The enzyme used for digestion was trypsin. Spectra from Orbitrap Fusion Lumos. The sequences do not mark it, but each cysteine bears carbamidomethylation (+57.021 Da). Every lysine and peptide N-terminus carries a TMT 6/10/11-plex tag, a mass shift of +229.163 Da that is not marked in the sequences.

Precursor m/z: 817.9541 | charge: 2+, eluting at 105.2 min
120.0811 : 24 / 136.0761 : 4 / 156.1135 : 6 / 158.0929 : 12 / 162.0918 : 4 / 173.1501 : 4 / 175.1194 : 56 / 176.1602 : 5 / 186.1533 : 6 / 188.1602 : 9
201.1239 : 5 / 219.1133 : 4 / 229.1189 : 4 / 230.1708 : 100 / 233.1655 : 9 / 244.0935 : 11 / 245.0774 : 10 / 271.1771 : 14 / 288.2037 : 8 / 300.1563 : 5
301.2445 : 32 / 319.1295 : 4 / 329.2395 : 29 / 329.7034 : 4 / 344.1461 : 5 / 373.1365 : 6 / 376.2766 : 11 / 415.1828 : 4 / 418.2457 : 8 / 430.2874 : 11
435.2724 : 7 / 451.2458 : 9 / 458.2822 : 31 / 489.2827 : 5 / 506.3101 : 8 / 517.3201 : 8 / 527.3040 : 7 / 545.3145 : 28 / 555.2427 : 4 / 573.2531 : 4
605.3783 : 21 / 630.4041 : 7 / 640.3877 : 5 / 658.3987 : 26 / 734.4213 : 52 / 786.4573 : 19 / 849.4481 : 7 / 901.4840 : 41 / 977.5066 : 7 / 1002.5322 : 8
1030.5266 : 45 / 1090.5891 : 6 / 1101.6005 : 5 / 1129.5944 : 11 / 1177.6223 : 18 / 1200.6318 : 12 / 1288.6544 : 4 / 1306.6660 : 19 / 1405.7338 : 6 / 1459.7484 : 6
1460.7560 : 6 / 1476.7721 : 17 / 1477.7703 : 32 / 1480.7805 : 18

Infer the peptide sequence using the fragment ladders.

Precursor at m/z 817.9541 and 2+, hence neutral mass 1633.894 Da.

y ions, from the C-terminus, starting at water plus a proton (19.018):
y1 175.1194: +156.1016 = R
y2 288.2037: +113.0843 = L/I
y3 435.2724: +147.0687 = F
y4 506.3101: +71.0377 = A
y5 605.3783: +99.0682 = V
y6 734.4213: +129.0430 = E
y7 849.4481: +115.0268 = D
y8 977.5066: +128.0585 = Q
y9 1090.5891: +113.0825 = L/I
y10 1177.6223: +87.0332 = S
y11 1306.6660: +129.0437 = perhaps E
Remaining mass between the last y ion and MH+: 328.23 = V with the terminal +229.16

b ladder as read from the N-terminus, with a proton (1.007) as the base:
b1 329.2395: +328.2322 = V with the terminal +229.16
b2 458.2822: +129.0427 = perhaps E
b3 545.3145: +87.0323 = S
b4 658.3987: +113.0842 = L/I
b5 786.4573: +128.0586 = Q
b6 901.4840: +115.0267 = D
b7 1030.5266: +129.0426 = E
b8 1129.5944: +99.0678 = V
b9 1200.6318: +71.0374 = A
Gap between the last b ion and the whole peptide (MH+, less water): 416.26 = an open gap

Putting the steps together: V[129.0427]SLQDEVAFLR. This is not a full sequence. Any L could be I.

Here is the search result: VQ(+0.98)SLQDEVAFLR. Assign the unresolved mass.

129.0427: Q(+0.98), 129.043 by calculation
The peptide's calculated mass is 1633.888 Da.

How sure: 99%
Matched peaks: 120.0811 [imm F] | 158.0929 [y1-NH3] | 175.1194 [y1] | 201.1239 [SL internal] | 219.1133 [AF internal] | 229.1189 [EV internal] | 230.1708 [whole tag] | 244.0935 [QD internal] | 245.0774 [DE internal] | 271.1771 [y2-NH3] | 288.2037 [y2] | 300.1563 [EVA internal] | 301.2445 [a1] | 329.2395 [b1] | 344.1461 [DEV internal] | 373.1365 [QDE internal] | 415.1828 [DEVA internal] | 418.2457 [y3-NH3] | 430.2874 [a2] | 435.2724 [y3] | 458.2822 [b2] | 489.2827 [y4-NH3] | 506.3101 [y4] | 517.3201 [a3] | 527.3040 [b3-H2O] | 545.3145 [b3] | 605.3783 [y5] | 630.4041 [a4] | 640.3877 [b4-H2O] | 658.3987 [b4] | 734.4213 [y6] | 786.4573 [b5] | 849.4481 [y7] | 901.4840 [b6] | 977.5066 [y8] | 1002.5322 [a7] | 1030.5266 [b7] | 1090.5891 [y9] | 1101.6005 [a8] | 1129.5944 [b8] | 1177.6223 [y10] | 1200.6318 [b9] | 1288.6544 [y11-H2O] | 1306.6660 [y11]